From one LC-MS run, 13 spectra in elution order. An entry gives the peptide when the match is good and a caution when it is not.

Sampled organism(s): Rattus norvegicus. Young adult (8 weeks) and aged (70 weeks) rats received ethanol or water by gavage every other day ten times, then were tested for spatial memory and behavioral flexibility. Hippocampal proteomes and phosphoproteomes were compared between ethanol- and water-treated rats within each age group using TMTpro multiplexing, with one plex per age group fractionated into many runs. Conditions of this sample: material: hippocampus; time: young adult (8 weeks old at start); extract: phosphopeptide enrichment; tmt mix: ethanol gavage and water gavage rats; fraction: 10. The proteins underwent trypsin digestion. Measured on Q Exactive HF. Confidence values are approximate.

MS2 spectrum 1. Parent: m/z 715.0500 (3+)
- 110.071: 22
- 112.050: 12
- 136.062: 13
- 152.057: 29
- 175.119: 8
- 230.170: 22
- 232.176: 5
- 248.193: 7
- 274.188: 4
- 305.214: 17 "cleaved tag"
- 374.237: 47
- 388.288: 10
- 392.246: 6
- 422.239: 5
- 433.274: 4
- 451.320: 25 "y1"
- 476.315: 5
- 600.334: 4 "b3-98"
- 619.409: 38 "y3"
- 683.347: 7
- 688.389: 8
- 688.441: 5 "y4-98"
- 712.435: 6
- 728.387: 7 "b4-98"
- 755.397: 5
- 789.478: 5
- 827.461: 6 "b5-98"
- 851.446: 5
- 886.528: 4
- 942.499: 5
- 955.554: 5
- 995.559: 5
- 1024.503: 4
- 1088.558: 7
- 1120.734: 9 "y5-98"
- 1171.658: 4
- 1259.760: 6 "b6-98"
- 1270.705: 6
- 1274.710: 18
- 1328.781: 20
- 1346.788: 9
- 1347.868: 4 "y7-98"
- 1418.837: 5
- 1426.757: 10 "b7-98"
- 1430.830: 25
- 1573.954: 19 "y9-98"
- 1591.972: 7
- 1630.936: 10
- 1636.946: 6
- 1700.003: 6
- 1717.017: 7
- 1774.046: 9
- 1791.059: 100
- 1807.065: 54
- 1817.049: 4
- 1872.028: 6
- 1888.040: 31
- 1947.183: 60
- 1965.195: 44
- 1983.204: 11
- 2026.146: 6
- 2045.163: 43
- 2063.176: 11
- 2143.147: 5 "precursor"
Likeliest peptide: [+304.2071]-S[+79.9663]PEQVK[+304.2071]S[+79.9663]PAK[+304.2071]
Confidence: very likely
Theoretical neutral mass: 2142.1309 Da
Precursor error: -1.3 ppm
Taxon: Rattus norvegicus
Order not shown by the fragments: S1-S7, P8-A9

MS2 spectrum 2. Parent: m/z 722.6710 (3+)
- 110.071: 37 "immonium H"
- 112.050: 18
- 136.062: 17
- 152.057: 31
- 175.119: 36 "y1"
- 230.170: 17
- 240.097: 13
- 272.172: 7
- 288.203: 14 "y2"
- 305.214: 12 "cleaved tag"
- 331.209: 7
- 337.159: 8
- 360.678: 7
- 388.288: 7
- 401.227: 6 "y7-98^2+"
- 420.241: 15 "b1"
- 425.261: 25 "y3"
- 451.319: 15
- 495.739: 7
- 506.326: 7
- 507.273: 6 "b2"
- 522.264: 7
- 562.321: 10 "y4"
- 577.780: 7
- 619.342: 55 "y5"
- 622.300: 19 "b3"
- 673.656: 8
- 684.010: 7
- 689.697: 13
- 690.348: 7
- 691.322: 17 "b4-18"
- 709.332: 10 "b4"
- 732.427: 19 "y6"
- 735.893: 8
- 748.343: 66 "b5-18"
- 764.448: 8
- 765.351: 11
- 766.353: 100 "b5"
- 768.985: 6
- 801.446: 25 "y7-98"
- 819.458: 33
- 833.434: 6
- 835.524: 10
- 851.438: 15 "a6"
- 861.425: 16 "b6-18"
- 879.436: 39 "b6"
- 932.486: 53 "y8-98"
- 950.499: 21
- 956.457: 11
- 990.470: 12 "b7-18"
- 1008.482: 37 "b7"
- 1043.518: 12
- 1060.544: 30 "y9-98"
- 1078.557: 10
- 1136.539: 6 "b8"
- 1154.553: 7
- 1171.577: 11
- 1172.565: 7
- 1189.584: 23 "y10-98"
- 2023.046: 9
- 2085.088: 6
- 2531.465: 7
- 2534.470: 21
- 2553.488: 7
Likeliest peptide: [+304.2071]-DSDSGLEQMS[+79.9663]IGHHIR
Confidence: near certain
Theoretical neutral mass: 2164.9897 Da
Precursor error: +0.7 ppm
Taxon: Rattus norvegicus
Order not shown by the fragments: M9-S10

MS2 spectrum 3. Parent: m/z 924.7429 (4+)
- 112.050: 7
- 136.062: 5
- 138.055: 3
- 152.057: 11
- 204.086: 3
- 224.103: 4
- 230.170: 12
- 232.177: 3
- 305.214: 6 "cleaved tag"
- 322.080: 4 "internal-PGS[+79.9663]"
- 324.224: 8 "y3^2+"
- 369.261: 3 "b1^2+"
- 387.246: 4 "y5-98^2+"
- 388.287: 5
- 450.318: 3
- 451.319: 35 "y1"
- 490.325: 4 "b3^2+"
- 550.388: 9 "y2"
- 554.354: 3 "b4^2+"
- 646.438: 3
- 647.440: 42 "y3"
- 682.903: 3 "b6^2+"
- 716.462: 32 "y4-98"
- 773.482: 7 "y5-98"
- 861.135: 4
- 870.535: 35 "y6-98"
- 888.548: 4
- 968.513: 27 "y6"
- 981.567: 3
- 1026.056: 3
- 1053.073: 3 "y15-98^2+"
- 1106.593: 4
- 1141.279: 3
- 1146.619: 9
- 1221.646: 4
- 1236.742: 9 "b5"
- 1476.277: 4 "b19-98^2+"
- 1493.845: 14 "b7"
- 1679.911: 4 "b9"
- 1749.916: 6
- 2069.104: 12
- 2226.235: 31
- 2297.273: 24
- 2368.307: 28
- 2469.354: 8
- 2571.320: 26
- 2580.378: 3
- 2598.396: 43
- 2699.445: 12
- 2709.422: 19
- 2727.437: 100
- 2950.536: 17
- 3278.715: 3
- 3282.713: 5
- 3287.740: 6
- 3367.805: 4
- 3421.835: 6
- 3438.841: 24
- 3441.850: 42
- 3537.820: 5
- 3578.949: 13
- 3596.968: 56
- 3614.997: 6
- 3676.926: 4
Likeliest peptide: [+304.2071]-K[+304.2071]LEQEQEGEK[+304.2071]DAATEEPGS[+79.9663]PVK[+304.2071]
Confidence: near certain
Theoretical neutral mass: 3694.9449 Da
Precursor error: -0.6 ppm
Taxon: Rattus norvegicus
Order not shown by the fragments: L2-E3, G8-E9, K10-E16, P17-S19

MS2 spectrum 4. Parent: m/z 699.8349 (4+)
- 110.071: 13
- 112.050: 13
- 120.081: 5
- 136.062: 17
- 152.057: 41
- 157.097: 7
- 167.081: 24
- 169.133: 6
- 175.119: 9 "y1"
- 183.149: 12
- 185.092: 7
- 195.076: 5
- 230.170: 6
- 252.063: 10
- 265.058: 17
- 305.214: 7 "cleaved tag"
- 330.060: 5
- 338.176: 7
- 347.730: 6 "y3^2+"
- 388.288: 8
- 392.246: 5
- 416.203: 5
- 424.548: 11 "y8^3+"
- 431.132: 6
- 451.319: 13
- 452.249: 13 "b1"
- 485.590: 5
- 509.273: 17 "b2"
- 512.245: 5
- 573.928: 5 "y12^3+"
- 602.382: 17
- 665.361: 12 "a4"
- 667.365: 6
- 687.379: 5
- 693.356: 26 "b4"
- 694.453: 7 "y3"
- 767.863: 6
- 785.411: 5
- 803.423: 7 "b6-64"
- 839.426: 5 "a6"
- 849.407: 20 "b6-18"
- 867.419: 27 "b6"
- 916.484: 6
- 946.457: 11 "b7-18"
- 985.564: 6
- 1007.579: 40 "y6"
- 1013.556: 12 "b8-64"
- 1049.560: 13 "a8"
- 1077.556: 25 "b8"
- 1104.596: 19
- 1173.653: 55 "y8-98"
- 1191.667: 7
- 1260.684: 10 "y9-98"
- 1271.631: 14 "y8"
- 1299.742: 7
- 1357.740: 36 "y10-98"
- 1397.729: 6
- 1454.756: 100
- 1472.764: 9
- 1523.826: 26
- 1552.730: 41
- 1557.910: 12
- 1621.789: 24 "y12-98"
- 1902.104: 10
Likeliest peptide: [+304.2071]-M[+15.9949]GPSSSPIPS[+79.9663]PSPS[+79.9663]PTDSK[+304.2071]R
Confidence: very likely
Theoretical neutral mass: 2795.3099 Da
Precursor error: +0.2 ppm
Taxon: Rattus norvegicus
Order not shown by the fragments: P3-S4, P7-I8, P9-S12, P13-S14, P15-D17, S18-K19

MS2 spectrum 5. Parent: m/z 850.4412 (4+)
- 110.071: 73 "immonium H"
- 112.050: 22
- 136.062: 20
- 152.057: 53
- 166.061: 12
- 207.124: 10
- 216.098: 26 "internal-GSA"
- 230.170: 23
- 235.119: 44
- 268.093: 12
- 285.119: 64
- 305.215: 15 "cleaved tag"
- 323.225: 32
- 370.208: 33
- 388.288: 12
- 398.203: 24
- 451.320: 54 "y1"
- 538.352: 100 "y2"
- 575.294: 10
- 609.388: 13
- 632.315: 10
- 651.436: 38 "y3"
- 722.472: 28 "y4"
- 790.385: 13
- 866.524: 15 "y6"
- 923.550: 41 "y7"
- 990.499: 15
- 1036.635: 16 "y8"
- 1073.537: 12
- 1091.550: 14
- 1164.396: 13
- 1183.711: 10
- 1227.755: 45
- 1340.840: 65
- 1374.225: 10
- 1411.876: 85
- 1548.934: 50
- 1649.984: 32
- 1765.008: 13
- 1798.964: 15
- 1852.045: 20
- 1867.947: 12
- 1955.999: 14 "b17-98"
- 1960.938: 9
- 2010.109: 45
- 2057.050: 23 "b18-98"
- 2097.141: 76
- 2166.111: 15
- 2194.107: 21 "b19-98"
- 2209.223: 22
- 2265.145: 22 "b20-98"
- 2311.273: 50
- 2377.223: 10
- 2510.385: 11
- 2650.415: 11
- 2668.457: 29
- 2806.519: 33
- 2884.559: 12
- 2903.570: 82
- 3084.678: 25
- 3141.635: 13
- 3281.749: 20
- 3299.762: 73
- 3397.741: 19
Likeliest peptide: [+304.2071]-SQS[+79.9663]LPHSATVTLSGTSDTHALGGSALSK[+304.2071]
Confidence: toss-up
Alternative assignments: [+304.2071]-S[+79.9663]QSLPHSATVTLSGTSDTHALGGSALSK[+304.2071] (long shot); [+304.2071]-SQSLPHS[+79.9663]ATVTLSGTSDTHALGGSALSK[+304.2071] (long shot)
The doubt is over which residue is modified.

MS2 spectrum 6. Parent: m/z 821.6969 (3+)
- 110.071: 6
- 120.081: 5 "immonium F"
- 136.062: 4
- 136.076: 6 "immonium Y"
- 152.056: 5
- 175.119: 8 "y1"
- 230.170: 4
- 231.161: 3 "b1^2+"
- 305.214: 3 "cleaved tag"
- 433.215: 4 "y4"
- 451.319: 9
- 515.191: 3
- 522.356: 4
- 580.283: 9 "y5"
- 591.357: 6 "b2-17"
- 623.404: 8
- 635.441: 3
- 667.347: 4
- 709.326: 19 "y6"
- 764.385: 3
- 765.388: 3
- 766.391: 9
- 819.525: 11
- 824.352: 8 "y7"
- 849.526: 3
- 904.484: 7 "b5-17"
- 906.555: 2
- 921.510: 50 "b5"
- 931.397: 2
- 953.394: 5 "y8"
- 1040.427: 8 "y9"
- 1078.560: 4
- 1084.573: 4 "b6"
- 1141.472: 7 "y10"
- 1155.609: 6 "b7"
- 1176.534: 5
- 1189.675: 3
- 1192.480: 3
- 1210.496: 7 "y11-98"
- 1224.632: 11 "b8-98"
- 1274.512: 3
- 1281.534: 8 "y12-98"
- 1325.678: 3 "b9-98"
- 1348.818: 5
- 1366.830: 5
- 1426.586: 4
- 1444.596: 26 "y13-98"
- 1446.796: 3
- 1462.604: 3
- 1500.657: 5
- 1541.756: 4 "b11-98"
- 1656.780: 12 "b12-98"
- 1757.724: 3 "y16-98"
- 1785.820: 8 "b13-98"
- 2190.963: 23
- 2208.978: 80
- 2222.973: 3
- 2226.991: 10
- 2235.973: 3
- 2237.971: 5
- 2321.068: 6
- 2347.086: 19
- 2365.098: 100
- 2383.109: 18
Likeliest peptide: [+304.2071]-RFPTDYAS[+79.9663]TSEDEFGSNR
Confidence: near certain
Theoretical neutral mass: 2462.0712 Da
Precursor error: -0.9 ppm
Taxon: Rattus norvegicus
Order not shown by the fragments: F2-D5, G15-N17

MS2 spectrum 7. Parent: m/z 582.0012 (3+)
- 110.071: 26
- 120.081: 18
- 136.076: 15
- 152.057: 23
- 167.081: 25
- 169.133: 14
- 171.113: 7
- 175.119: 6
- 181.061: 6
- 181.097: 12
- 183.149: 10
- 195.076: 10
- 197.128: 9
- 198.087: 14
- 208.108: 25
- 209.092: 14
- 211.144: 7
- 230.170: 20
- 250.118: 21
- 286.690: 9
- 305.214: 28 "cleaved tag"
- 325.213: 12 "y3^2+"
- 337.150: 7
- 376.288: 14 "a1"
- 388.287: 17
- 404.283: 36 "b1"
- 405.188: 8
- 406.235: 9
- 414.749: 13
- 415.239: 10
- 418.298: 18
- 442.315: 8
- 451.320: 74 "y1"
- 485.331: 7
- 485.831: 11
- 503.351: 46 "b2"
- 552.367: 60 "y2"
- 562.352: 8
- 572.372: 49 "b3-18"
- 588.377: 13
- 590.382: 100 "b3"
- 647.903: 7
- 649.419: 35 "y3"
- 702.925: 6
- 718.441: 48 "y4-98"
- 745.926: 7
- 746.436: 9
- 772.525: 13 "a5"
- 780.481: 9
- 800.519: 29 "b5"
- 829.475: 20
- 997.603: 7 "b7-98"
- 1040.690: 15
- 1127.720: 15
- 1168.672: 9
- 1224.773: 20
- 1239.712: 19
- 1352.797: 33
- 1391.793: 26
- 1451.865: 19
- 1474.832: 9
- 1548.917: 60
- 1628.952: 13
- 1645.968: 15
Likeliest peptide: [+304.2071]-VVSPLQS[+79.9663]PTK[+304.2071]
Confidence: near certain
Theoretical neutral mass: 1742.9829 Da
Precursor error: -0.6 ppm
Order not shown by the fragments: P4-L5, Q6-S7

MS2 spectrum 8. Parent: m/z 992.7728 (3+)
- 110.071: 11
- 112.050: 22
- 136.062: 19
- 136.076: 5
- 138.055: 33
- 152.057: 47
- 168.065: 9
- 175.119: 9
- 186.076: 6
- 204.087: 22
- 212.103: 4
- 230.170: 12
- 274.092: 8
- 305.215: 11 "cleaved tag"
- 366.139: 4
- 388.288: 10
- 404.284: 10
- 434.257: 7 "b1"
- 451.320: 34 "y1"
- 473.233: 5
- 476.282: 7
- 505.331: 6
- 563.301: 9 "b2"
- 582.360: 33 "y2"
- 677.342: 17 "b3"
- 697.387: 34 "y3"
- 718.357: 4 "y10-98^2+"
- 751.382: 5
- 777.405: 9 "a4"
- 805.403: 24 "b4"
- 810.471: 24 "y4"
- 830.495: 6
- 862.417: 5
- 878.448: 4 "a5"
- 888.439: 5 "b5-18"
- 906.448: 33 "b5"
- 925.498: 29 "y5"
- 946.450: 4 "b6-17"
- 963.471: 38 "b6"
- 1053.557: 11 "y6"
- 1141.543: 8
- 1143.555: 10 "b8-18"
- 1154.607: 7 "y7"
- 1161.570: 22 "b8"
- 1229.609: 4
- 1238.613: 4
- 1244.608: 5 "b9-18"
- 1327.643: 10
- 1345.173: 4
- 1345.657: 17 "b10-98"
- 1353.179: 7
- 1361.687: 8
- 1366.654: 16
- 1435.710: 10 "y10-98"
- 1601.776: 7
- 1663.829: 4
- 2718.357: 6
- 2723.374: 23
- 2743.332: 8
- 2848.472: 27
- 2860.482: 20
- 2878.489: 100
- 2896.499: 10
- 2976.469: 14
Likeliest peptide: [+304.2071]-EENQTGPTTT[+79.9663]PS[+79.9663]DTQDLDMK[+304.2071]
Confidence: likely
Alternative assignments: [+304.2071]-EENQTGPTT[+79.9663]TPS[+79.9663]DTQDLDMK[+304.2071] (long shot)
The doubt is over which residue is modified.
Taxon: Rattus norvegicus

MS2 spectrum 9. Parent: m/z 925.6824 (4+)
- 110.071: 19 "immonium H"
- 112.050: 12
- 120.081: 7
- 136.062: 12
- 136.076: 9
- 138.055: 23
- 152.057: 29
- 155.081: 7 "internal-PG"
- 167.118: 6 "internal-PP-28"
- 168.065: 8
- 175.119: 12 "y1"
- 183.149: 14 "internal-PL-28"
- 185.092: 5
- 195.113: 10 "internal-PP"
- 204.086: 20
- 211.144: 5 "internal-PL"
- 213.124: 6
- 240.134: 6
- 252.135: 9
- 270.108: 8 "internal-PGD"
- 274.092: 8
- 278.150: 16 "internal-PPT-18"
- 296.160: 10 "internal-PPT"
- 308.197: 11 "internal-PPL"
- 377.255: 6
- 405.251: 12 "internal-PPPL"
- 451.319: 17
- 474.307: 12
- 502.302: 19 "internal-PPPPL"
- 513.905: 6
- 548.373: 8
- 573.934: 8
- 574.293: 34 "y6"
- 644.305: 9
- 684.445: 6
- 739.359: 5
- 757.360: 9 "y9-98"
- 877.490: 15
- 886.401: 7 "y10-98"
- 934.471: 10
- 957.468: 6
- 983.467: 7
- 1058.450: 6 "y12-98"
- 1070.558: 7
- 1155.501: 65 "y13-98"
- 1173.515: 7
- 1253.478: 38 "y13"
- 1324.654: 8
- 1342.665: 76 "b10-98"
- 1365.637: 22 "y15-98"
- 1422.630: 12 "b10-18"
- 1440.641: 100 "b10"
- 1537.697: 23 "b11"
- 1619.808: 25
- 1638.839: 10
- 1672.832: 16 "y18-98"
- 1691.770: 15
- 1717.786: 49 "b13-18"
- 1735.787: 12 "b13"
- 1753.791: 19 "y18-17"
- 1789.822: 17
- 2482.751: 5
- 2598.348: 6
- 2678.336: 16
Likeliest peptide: [+304.2071]-RTSLDS[+79.9663]GHSDPPTPPPPLPLPGDEGGS[+79.9663]PASGSR
Confidence: toss-up
Alternative assignments: [+304.2071]-RTS[+79.9663]LDSGHSDPPTPPPPLPLPGDEGGS[+79.9663]PASGSR (long shot); [+304.2071]-RT[+79.9663]SLDSGHSDPPTPPPPLPLPGDEGGS[+79.9663]PASGSR (long shot); [+304.2071]-RTSLDSGHS[+79.9663]DPPTPPPPLPLPGDEGGS[+79.9663]PASGSR (long shot)
The doubt is over which residue is modified.
Taxon: Rattus norvegicus

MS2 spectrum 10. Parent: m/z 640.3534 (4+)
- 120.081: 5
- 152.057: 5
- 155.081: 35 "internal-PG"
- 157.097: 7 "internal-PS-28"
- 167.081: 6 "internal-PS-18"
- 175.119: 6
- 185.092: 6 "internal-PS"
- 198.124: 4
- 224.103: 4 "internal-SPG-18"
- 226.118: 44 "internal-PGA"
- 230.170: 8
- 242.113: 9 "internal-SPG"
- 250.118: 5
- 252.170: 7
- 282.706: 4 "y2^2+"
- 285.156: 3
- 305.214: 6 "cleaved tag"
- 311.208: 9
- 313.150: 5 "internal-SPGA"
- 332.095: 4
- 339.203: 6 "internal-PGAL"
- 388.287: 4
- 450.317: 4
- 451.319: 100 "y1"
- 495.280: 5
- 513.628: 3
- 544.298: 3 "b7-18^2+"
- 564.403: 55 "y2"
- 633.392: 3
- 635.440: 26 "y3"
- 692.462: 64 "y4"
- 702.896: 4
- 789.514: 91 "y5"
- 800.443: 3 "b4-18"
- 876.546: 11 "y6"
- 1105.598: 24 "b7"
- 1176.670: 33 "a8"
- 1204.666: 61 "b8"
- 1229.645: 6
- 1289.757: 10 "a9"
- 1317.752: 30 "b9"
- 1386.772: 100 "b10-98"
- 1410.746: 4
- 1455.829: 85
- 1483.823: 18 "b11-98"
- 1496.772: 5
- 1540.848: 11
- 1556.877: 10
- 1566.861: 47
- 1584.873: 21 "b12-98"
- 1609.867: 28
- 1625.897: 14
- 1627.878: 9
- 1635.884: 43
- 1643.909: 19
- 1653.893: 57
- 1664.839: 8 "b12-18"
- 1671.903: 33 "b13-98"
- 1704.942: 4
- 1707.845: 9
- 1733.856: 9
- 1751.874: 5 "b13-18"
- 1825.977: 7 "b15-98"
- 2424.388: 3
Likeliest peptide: [+304.2071]-MERPSISVIS[+79.9663]PTSPGALK[+304.2071]
Confidence: very likely
Alternative assignments: [+304.2071]-MERPSISVISPT[+79.9663]SPGALK[+304.2071] (long shot)
The doubt is over which residue is modified.
Theoretical neutral mass: 2557.3836 Da
Precursor error: +0.3 ppm
Taxon: Rattus norvegicus
Order not shown by the fragments: M1-S7, S10-T12

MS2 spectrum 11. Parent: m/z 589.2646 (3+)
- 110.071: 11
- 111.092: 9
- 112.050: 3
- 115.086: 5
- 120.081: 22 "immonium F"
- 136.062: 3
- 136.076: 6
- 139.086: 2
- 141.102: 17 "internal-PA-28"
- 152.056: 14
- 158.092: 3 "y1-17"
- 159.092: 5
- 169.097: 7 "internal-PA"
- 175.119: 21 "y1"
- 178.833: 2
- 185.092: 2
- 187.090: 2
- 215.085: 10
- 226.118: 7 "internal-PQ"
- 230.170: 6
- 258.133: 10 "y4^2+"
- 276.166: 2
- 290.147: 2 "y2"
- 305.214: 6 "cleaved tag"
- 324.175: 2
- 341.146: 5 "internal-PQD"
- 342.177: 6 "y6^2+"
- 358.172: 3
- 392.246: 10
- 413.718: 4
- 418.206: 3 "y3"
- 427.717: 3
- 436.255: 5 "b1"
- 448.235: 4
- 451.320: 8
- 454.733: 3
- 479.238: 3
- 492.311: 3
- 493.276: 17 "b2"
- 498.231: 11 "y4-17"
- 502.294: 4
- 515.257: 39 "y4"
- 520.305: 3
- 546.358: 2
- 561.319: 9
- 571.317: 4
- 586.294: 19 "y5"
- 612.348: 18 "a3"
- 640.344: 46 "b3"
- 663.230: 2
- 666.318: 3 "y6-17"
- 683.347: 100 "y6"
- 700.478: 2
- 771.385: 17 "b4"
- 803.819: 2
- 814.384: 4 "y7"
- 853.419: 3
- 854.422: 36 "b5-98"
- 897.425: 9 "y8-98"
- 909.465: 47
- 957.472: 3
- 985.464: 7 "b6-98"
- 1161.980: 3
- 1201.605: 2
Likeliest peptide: [+304.2071]-MGFMT[+79.9663]MPAPQDR
Confidence: near certain
Theoretical neutral mass: 1764.7723 Da
Precursor error: -0.2 ppm
Taxon: Rattus norvegicus
Order not shown by the fragments: none

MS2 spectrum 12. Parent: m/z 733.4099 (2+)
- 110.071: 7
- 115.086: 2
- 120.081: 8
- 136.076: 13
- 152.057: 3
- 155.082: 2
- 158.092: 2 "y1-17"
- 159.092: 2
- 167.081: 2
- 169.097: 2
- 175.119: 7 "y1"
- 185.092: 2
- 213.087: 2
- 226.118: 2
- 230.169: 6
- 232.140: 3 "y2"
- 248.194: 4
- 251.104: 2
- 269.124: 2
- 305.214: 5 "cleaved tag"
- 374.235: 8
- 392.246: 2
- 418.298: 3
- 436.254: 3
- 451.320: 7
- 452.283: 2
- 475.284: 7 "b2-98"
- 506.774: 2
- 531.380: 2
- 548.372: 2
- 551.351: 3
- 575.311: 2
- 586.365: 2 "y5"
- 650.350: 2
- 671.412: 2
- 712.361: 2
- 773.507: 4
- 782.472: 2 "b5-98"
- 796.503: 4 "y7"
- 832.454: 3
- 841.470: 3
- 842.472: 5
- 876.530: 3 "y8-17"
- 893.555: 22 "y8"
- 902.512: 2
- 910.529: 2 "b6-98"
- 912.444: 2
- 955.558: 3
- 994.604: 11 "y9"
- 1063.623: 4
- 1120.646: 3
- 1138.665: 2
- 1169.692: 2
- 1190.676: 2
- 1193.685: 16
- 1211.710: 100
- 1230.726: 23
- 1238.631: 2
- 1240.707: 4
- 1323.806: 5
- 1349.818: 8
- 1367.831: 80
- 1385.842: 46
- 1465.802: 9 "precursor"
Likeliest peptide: [+304.2071]-S[+79.9663]TPPLQLLGR
Confidence: likely
Alternative assignments: [+304.2071]-ST[+79.9663]PPLQLLGR (long shot)
The doubt is over which residue is modified.
Taxon: Rattus norvegicus

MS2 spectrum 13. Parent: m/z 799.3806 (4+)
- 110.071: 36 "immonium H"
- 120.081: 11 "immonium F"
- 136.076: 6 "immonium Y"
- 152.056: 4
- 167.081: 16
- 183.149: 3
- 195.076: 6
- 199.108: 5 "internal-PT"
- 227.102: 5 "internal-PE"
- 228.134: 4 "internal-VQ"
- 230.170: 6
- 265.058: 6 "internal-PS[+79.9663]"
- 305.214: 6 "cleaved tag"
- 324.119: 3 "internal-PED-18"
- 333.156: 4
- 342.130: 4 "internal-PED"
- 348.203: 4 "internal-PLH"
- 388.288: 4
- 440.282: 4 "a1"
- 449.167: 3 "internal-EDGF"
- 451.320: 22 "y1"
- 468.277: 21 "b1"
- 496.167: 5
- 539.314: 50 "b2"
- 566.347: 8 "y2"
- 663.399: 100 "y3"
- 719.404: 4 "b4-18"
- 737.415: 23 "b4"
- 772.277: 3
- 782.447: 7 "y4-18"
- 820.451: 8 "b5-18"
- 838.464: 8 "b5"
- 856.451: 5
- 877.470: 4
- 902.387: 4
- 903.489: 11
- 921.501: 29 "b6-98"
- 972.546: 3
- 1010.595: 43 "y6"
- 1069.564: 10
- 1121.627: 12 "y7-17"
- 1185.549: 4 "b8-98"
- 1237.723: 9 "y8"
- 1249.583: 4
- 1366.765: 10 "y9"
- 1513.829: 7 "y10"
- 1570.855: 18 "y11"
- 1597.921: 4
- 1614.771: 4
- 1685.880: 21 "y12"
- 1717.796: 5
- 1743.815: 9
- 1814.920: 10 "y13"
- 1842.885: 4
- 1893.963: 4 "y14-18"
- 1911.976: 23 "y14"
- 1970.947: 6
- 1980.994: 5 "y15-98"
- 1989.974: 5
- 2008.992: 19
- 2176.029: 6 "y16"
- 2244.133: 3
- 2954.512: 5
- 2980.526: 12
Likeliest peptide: [+304.2071]-YAPTTT[+79.9663]PS[+79.9663]PEDGFEVQPLHPDK[+304.2071]
Confidence: near certain
Theoretical neutral mass: 3193.4907 Da
Precursor error: +0.8 ppm
Taxon: Rattus norvegicus
Order not shown by the fragments: P3-T4, P7-S8, V15-Q16, P17-H19